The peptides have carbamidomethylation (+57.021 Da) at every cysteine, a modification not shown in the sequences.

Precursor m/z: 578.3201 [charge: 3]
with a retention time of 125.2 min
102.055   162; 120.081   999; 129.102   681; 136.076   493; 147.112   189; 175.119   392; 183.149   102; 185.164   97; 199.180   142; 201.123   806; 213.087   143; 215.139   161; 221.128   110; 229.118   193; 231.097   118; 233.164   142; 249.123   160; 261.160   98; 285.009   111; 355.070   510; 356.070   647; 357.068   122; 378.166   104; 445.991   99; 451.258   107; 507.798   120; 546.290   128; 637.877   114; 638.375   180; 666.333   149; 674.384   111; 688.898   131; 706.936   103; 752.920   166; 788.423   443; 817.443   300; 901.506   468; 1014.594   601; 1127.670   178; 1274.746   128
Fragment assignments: 175.12 is y1, 546.29 is y4, 674.38 is y5, 788.42 is y6, 901.51 is y7, 451.26 is y7++, 1014.59 is y8, 507.80 is y8++, 1127.67 is y9, 1274.75 is y10, 637.88 is y10++, 752.92 is y12++, 817.44 is y13++, 229.12 is b2, 201.12 is a2, 213.09 is int ET-H2O, 221.13 is int TF-CO, 231.10 is int ET, 233.16 is int FL-CO, 249.12 is int TF, 261.16 is int FL, 378.17 is int ETF, 102.06 is E immonium, 120.08 is F immonium
Leading candidate: VEETFLLLNKEIER (99%)
Chemical formula: C78H129N19O25 | Share of listed intensity explained: 62% | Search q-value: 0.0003

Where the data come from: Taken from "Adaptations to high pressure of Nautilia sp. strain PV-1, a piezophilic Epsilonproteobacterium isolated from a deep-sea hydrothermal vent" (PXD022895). The sample derives from Nautilia sp. PV-1. The sample: strain: PV-1; material: cells; genome: NZ_CP026530. Peptides were generated by digestion with trypsin. Instrument: Q Exactive HF.